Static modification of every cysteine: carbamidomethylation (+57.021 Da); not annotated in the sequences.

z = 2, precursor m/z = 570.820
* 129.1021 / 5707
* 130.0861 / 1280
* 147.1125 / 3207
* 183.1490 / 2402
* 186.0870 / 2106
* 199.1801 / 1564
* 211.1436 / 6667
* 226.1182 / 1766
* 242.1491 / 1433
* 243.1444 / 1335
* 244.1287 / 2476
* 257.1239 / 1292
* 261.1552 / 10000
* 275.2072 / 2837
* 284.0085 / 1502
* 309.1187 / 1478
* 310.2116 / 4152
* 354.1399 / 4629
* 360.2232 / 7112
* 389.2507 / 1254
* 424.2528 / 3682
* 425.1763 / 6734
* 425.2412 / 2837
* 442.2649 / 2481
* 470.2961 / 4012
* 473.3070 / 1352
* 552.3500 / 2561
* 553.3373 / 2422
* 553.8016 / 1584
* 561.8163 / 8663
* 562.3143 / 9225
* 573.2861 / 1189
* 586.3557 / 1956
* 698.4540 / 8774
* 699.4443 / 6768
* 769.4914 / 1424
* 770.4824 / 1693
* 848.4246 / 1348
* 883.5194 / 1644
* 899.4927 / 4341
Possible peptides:
1. QGAN(deam)APLVNKK | 80%
2. Q(deam)GANAPLVNKK | 15%
Species: Homo sapiens | Observed mass: 1139.625 Da
Peak identities under the best match:
129.1021 y1-H2O
130.0861 y1-NH3
147.1125 y1
186.0870 b2
257.1239 b3
275.2072 y2
310.2116 int(PLV)
354.1399 b4-H2O
389.2507 y3
424.2528 int(PLVN)
425.1763 b5-H2O
552.3500 int(PLVNK)
561.8163 p-H2O^2
562.3143 p-H2O^2 iso1
698.4540 y6
769.4914 y7
848.4246 b9-H2O

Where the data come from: Organism: Homo sapiens. The peptide ions were fragmented by HCD.